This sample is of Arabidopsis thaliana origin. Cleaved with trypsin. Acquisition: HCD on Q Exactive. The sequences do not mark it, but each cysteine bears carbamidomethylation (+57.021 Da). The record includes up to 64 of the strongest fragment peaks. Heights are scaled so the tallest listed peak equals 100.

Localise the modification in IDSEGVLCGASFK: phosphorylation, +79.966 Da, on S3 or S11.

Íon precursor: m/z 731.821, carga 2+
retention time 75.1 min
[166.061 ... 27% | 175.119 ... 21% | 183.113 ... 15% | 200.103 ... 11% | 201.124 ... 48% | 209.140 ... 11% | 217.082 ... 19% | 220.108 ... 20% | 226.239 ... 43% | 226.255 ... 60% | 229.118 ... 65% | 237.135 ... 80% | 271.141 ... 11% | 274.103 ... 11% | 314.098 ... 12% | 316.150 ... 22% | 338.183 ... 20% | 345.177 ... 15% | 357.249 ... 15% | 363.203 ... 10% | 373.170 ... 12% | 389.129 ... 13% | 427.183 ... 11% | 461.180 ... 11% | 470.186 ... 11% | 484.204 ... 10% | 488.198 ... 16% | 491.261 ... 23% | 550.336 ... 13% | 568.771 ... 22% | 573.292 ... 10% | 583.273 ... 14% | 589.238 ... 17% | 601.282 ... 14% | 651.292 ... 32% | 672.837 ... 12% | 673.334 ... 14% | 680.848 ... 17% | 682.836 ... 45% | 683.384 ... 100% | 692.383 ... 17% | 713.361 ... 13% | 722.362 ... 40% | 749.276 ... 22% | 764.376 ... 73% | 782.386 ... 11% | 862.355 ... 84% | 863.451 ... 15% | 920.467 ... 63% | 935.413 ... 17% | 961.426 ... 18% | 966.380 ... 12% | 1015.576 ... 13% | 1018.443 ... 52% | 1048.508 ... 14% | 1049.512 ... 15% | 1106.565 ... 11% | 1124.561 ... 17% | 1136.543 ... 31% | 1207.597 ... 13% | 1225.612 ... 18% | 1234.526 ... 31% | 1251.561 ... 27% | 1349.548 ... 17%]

S11 fits b3 at 316.150, y7 at 862.355 and y9 at 1018.443; the alternative, S3, fails to. The site turns out to be S11: IDSEGVLCGAS[Phospho]FK.

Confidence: 99%
Fragment matches:
862.355 y7
764.376 y7-H3PO4
229.118 b2
920.467 y9-H3PO4
1018.443 y9
201.124 a2
682.836 prec-H3PO4++
651.292 y6-H3PO4
1234.526 y11
1136.543 y11-H3PO4
1251.561 y12-H3PO4
491.261 y5-H3PO4
316.150 b3
749.276 y6
568.771 y11-H3PO4++
217.082 int. SE
961.426 y8
589.238 y5
1349.548 y12
863.451 y8-H3PO4
1049.512 y10-H3PO4
601.282 b6
583.273 b6-H2O
389.129 int. DSEG
373.170 int. SEGV
274.103 int. SEG
461.180 y3
427.183 b4-H2O
573.292 a6
363.203 y3-H3PO4
484.204 b5-H2O